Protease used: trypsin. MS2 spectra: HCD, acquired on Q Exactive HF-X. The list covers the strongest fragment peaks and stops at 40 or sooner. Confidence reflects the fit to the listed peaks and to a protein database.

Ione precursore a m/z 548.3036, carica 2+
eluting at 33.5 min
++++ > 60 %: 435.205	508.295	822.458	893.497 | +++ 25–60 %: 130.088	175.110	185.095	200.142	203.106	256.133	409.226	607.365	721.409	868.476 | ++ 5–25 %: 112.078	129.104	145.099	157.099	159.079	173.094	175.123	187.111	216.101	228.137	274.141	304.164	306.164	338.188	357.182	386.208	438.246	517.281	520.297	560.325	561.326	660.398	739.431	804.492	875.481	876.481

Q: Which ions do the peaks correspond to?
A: y1 +R (175.123), y2 +Y (338.188), y3 +A (409.226), y4 +V (508.295), y5 +V (607.365), y6 +N (721.409), y7 +T (822.458), y8 +A (893.497), b2 +TT (203.106), b3 +A (274.141), y8-H2O (875.481), y8-H2O²⁺ (438.246), b2-H2O (185.095), b3-H2O (256.133), b4-H2O (357.182), a2 (175.110), internal-TA-CO (145.099), internal-TA (173.094), internal-TN (216.101), internal-ATNV (386.208)

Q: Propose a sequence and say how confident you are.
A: TTATNVVAYR - very strong, 99%

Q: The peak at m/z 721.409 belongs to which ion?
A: Ion y6 is the peak at m/z 721.409: the last 6 residues (NVVAYR), charge 1+.

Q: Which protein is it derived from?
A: RNA-binding transcriptional accessory protein (CKN69_05935, A0A2R8A344, Carnobacterium divergens), residues 514 to 523; number of other genes with the same peptide: 2.

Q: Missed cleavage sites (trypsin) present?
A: None.

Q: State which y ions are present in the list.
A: y1, y2, y3, y4, y5, y6, y7 and y8.